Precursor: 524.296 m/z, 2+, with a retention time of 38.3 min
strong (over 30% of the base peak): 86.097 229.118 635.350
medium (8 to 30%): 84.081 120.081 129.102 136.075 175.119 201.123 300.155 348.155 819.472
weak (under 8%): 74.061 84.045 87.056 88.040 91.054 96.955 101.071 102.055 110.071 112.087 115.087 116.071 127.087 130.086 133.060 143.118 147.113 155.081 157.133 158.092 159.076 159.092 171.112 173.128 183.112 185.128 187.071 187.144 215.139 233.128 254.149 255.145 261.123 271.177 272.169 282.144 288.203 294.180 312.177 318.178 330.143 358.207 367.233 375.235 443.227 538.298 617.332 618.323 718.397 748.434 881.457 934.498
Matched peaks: 86.10: immonium L/I | 88.04: immonium D | 112.09: immonium R-NH3 | 136.08: immonium Y | 157.13: internal-AL-CO | 158.09: y1-NH3 | 159.08: internal-DA-CO | 175.12: y1 | 185.13: internal-AL | 187.07: internal-DA | 201.12: a2 | 229.12: b2 | 233.13: internal-PY-CO | 261.12: internal-PY | 271.18: y2-NH3 | 282.14: b3-H2O | 288.20: y2 | 300.16: b3 | 318.18: y5^2 | 330.14: internal-PYS-H2O | 348.16: internal-PYS | 358.21: y3-NH3 | 375.24: y3 | 538.30: y4 | 618.32: y5-NH3 | 635.35: y5 | 748.43: y6 | 819.47: y7 | 934.50: y8
Likeliest peptide: IDALPYSIR
Confidence: near certain
Other candidates: n/a
Bond coverage: 8 of 8
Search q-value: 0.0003
Observed mass: 1046.577 Da
Order not shown by the fragments: none

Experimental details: Proteolysis was carried out with trypsin. MS2 fragmentation method: HCD.